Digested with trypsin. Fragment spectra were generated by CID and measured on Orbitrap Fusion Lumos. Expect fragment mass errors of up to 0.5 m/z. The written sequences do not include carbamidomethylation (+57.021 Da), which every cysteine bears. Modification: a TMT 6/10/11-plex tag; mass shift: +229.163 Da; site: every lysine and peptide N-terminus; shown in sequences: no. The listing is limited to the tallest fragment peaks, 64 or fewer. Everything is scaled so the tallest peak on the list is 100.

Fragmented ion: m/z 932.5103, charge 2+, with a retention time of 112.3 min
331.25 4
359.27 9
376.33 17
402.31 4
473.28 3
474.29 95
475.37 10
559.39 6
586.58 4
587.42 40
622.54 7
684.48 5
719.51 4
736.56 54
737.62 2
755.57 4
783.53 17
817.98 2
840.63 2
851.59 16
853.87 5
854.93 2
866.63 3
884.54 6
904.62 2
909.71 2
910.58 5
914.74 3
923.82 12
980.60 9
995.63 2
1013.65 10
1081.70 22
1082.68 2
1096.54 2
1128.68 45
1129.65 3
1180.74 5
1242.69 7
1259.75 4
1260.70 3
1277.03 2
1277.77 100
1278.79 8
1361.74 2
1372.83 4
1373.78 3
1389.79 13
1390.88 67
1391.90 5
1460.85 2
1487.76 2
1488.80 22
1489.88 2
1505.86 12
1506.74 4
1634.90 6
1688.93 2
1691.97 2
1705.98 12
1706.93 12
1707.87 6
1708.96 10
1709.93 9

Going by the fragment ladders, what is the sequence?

The precursor appears at m/z 932.5103 with charge 2+; its neutral mass is 1863.006 Da.

Series: y; read from: C-terminus; start: water plus a proton (19.018):
y1 376.33: +357.31 = K(+229.16)
y3 622.54: +246.21 = a gap that could be D + M, or F + V, or M(+15.99) + V
y4 736.56: +114.02 = N
y5 851.59: +115.03 = D
y6 980.60: +129.01 = E
y7 1081.70: +101.10 = T
y8 1180.74: +99.04 = V
y9 1277.77: +97.03 = P
y10 1390.88: +113.11 = L/I
y11 1505.86: +114.98 = D
Spacing between the final y ion and MH+: 358.15 = E with the terminal +229.16

In the b series, reading runs from the N-terminus and begins at a proton (1.007):
b1 359.27: +358.26 = E with the terminal +229.16
b2 474.29: +115.02 = D
b3 587.42: +113.13 = L/I
b4 684.48: +97.06 = P
b5 783.53: +99.05 = V
b6 884.54: +101.01 = T
b7 1013.65: +129.11 = E
b8 1128.68: +115.03 = D
b9 1242.69: +114.01 = N
b10 1389.79: +147.10 = F
b11 1488.80: +99.01 = V
Delta mass, final b ion to full peptide (MH+ minus water): 357.20 = K(+229.16)

The sequence assigned to this spectrum is EDLPVTEDNFVK, and its computed mass is 1863.003 Da. These steps cannot tell L from I.

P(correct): 0.99
Explained peaks: y9 1277.77 | b2 474.29 | y10 1390.88 | y4 736.56 | b8 1128.68 | b3 587.42 | y7 1081.70 | b11 1488.80 | y1 376.33 | b5 783.53 | y5 851.59 | b10 1389.79 | parent-18^2+ 923.82 | y11 1505.86 | b7 1013.65 | y6 980.60 | b1 359.27 | y9 M+1 1278.79 | b9 1242.69 | y3 622.54 | a3 559.39 | b6 884.54 | b4 684.48 | y10 M+1 1391.90 | y8 1180.74 | y9-18 1259.75 | a5 755.57 | y4-17 719.51 | y11 M+1 1506.74 | a1 331.25 | b8 M+1 1129.65 | b6-18 866.63 | a10 1361.74 | b7-18 995.63 | b11 M+1 1489.88 | y4 M+1 737.62 | y7 M+1 1082.68